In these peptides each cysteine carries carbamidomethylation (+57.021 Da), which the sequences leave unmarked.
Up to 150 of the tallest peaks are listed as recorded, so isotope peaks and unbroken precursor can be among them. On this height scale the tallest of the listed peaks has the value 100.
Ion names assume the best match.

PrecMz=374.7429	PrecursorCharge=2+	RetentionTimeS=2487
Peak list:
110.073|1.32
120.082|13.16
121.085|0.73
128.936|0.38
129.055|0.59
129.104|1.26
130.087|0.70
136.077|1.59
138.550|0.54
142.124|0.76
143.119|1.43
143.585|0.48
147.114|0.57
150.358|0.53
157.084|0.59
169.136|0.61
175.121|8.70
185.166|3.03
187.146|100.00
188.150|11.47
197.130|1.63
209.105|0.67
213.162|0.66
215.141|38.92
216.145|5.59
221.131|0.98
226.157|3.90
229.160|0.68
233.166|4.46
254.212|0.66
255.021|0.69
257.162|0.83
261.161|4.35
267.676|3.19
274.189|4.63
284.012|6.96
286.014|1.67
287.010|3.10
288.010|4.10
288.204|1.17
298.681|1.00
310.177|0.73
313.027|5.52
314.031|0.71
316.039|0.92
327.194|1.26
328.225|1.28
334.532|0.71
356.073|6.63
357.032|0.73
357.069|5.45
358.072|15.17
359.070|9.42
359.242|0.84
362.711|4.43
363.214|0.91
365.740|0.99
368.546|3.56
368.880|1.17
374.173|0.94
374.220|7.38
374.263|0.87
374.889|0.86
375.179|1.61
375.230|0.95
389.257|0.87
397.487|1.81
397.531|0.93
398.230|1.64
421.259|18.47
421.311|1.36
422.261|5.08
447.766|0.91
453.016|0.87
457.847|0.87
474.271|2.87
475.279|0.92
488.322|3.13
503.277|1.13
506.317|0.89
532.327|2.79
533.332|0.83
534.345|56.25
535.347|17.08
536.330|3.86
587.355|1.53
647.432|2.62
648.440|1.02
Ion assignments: a2 187.146 | y4 534.345 | b2 215.141 | y3 421.259 | y4 isotope 535.347 | immonium F 120.082 | a2 isotope 188.150 | y1 175.121 | b2 isotope 216.145 | y3 isotope 422.261 | y2 274.189 | int LF-CO 233.166 | int LF 261.161 | y4++ 267.676 | y5 647.432 | b2-H2O 197.130 | b3 328.225 | y5 isotope 648.440 | precursor-H2O++ 365.740 | y2-NH3 257.162 | immonium F isotope 121.085
Peptide matches:
1. TLLFVR | fairly confident
2. TILFVR | doubtful
Chemical formula: C36H61N9O8; Precursor mass error: +9.3 ppm; Intensity explained: 68%; Cleavages seen: 5 of 5; Precursor neutral mass: 747.471 Da

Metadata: Material from Homo sapiens was analysed. Proteolytic enzyme: trypsin. These are HCD spectra.